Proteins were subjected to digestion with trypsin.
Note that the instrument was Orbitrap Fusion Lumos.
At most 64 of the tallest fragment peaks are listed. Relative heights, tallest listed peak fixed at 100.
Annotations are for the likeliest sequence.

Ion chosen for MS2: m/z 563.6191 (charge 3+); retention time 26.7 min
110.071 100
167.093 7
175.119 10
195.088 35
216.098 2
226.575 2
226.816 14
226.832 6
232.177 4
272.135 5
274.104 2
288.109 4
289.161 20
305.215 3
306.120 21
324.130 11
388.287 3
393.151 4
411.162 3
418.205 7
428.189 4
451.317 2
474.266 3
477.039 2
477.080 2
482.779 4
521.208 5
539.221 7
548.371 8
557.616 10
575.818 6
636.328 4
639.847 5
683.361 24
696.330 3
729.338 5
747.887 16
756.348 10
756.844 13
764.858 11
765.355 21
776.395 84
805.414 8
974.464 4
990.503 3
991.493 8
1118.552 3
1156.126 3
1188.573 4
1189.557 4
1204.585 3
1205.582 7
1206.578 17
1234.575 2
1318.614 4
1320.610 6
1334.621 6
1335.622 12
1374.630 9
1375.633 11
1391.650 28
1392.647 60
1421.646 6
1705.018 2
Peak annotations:
175.119,y(1) +R
289.161,y(2) +N
418.205,y(3) +E
482.779,y(5)^2+ +NK(+304.21)
575.818,y(6)^2+ +W
639.847,y(7)^2+ +Q
683.361,y(8)^2+ +S
747.887,y(9)^2+ +E
776.395,y(10)^2+ +G
195.088,b(2) +HG
324.130,b(3) +E
411.162,b(4) +S
539.221,b(5) +Q
636.328,b(8)^2+ +WNK(+304.21)
272.135,y(2)-NH3
474.266,y(5)-NH3^2+
306.120,b(3)-H2O
393.151,b(4)-H2O
521.208,b(5)-H2O
167.093,a(2)
557.616,p-H2O^3+
216.098,int. SQ
274.104,int. GES
110.071,imm. H
305.215,cleaved tag
Suggested sequence: HGESQWNK(+304.21)ENR
Confidence: 0.99
Mods: a TMTpro tag on K8; Calculated monoisotopic mass: 1687.8351 Da; Mass error: +0.2 ppm; Intensity explained: 55%; Measured neutral mass: 1687.835 Da; Stretches of unproven order: N7-K8